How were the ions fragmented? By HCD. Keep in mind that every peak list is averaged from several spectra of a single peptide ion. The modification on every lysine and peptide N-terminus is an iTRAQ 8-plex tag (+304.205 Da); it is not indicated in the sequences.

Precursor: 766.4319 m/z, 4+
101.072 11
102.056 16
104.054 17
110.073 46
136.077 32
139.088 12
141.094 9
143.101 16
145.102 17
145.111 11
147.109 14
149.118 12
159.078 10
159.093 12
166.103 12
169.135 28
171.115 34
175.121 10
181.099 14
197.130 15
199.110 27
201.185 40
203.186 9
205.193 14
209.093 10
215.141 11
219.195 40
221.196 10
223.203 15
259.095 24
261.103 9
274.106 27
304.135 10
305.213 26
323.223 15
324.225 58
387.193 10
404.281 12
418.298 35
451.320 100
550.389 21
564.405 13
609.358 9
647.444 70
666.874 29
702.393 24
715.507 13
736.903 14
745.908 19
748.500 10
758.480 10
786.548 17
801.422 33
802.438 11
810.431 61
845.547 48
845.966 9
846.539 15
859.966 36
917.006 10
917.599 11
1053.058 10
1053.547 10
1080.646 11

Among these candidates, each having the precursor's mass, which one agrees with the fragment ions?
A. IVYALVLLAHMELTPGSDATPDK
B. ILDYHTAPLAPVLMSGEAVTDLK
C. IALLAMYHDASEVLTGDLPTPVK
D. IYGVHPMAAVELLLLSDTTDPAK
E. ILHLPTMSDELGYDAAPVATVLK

Option C. Matched b and y ions by option: 2 for A, 3 for B, 17 for C, 3 for D and 3 for E.

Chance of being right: 0.99
Fragment ions: 102.056 (E immonium), 104.054 (M immonium), 110.073 (H immonium), 136.077 (Y immonium), 159.078 (int AS), 169.135 (int PV-CO), 171.115 (int PT-CO), 181.099 (int PT-H2O), 197.130 (int PV), 199.110 (int PT), 215.141 (int LT), 274.106 (int DAS), 305.213 (tag ion), 324.225 (y3++), 387.193 (int ASEV), 418.298 (b1), 451.320 (y1), 550.389 (y2), 609.358 (b8++), 647.444 (y3), 666.874 (b9++), 702.393 (b10++), 715.507 (b4), 736.903 (b11-H2O++), 745.908 (b11++), 748.500 (y4), 786.548 (b5), 801.422 (b12-H2O++), 810.431 (b12++), 845.547 (y5), 846.539 (y5 13C), 859.966 (b13++), 1053.058 (b17++), 1053.547 (b17++ 13C), 1080.646 (b7)